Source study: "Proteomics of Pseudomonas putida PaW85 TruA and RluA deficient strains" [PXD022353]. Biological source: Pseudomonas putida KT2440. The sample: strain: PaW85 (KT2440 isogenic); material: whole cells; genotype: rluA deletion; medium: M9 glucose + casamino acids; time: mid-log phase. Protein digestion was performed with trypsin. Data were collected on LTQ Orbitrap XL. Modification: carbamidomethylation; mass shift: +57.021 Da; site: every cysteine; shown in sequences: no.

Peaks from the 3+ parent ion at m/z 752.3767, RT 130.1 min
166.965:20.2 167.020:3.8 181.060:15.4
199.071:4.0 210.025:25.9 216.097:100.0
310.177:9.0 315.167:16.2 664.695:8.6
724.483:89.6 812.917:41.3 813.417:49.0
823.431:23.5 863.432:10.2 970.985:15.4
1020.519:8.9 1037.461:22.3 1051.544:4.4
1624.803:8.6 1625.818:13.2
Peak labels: b2-NH3 at 199.07 | b2 at 216.10 | y2 at 310.18 | b3 at 315.17 | y14^2+ at 812.92 | y14^2+ iso1 at 813.42 | y7 at 823.43 | y15^2+ at 863.43 | y17^2+ at 970.99 | y18^2+ at 1020.52 | y9 at 1051.54
Suggested sequence: SQVTNTPYEALEVGQKAEYK
Estimated confidence: 0.90
Other possibilities: none close
Theoretical neutral mass: 2254.1117 Da
Mass error: -1.5 ppm
Explained intensity: 58%
Cleavages seen: 7 of 19
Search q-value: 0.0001
Protein: MaoC-like domain-containing protein (PP_4552, Q88EB4)
Residues whose order the peaks leave open: S1-Q2, T4-N5, P7-L11, E12-V13, G14-E18, Y19-K20